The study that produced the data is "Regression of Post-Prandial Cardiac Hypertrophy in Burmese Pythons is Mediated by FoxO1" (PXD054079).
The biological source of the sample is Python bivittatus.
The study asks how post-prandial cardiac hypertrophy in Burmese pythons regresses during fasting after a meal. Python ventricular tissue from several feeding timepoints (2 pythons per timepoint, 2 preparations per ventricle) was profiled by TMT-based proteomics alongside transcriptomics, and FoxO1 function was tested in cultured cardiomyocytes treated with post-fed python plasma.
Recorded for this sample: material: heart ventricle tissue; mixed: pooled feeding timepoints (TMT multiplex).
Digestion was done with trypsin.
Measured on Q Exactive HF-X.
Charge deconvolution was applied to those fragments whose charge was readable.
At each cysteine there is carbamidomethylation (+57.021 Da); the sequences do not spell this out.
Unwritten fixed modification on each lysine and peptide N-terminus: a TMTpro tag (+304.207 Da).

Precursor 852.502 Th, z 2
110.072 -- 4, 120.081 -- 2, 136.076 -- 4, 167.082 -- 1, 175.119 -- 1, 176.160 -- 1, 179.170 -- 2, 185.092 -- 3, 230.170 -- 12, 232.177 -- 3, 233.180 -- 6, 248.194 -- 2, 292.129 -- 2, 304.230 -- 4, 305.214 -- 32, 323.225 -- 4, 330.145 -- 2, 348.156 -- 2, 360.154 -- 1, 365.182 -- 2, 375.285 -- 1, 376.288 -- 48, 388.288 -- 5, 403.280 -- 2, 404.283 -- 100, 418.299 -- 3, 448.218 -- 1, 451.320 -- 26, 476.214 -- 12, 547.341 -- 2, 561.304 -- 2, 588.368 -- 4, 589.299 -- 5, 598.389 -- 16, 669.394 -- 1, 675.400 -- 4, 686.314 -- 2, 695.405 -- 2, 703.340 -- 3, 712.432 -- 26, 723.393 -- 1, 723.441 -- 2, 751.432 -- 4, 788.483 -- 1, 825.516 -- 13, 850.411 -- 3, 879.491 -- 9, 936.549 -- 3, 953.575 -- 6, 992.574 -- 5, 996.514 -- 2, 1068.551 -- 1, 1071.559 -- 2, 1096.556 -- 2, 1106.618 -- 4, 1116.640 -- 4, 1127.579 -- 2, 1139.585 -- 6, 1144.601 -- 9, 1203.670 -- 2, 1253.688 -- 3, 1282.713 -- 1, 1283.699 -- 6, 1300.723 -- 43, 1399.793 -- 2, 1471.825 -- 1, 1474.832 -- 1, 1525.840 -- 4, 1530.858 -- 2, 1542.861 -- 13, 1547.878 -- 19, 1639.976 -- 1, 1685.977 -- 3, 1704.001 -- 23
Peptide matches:
1. VPSYQINFK	99%
Modified residues: only the fixed ones
Elemental formula: C68[13C]14H128N14[15N]4O20
Calculated mass: 1702.9903 Da
Share of listed intensity explained: 75%
Bonds covered: 8 of 8
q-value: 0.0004
Protein's organism: Python bivittatus
Measured neutral mass: 1702.989 Da
Fragment assignments: 404.283: b1, 376.288: a1, 1300.723: y8, 305.214: cleaved tag, 451.320: y1, 712.432: y3, 1704.001: p, 598.389: y2, 825.516: y4, 476.214: internal PSYQ, 879.491: b5, 1283.699: y8-NH3, 953.575: y5, 589.299: internal PSYQI, 992.574: b6, 136.076: Imm-Y, 588.368: b3, 1116.640: y6, 1106.618: b7, 751.432: b4, 703.340: internal PSYQIN, 936.549: y5-NH3, 185.092: internal PS, 1253.688: b8, 348.156: internal PSY, 292.129: internal YQ, 1203.670: y7, 695.405: y3-NH3, 330.145: internal PSY-H2O, 120.081: Imm-F, 723.441: a4, 1282.713: y8-H2O, 167.082: internal PS-H2O